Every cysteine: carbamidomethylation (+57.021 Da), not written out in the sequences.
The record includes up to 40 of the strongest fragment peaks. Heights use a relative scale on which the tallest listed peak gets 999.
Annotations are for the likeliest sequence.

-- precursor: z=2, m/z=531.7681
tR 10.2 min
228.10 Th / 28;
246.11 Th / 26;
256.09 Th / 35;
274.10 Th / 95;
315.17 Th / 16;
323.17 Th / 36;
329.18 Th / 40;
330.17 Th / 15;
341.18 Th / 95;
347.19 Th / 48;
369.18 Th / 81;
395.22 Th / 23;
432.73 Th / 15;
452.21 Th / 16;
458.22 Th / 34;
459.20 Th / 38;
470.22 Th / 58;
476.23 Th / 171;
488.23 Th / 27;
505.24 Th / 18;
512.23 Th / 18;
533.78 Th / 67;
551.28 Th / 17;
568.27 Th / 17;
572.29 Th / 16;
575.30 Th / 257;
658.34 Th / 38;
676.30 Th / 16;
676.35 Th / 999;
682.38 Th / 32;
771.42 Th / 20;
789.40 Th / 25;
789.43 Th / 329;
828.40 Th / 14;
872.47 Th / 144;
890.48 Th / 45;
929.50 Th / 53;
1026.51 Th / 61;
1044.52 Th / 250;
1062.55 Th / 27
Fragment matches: 246.11 a(3), 256.09 b(3)-H2O, 274.10 b(3), 329.18 y(3)-H2O, 330.17 y(3)-NH3, 347.19 y(3), 369.18 b(4)-H2O, 395.22 y(7)(2+), 458.22 y(4)-H2O, 459.20 y(4)-NH3, 470.22 b(5)-H2O, 476.23 y(4), 488.23 b(5), 575.30 y(5), 658.34 y(6)-H2O, 676.35 y(6), 771.42 y(7)-H2O, 789.43 y(7), 872.47 y(8)-H2O, 890.48 y(8), 929.50 y(9)-H2O
ID: DGTITVEEAK
Assignment confidence: near certain, 99%
Chemical formula: C44H75N11O19 | Theoretical neutral mass: 1061.5241 Da | Precursor error: -2.3 ppm | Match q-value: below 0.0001 | Source protein: Chaperonin GroEL (groEL, B2UKV8) | Taxon: Akkermansia muciniphila | Precursor neutral mass: 1061.522 Da

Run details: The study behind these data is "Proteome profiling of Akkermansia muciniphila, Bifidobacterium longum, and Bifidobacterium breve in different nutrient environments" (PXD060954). The sample was taken from Akkermansia muciniphila ATCC BAA-835. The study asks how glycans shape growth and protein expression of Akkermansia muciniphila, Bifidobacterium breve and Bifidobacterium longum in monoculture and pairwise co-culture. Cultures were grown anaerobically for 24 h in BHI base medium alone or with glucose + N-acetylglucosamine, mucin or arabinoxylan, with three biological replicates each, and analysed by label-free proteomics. The sample: strain: ATCC BAA-835; treatment: monoculture; medium: BHI base medium; material: cell pellet; time: 24 h. The proteins underwent trypsin digestion. Instrument of acquisition: timsTOF Pro.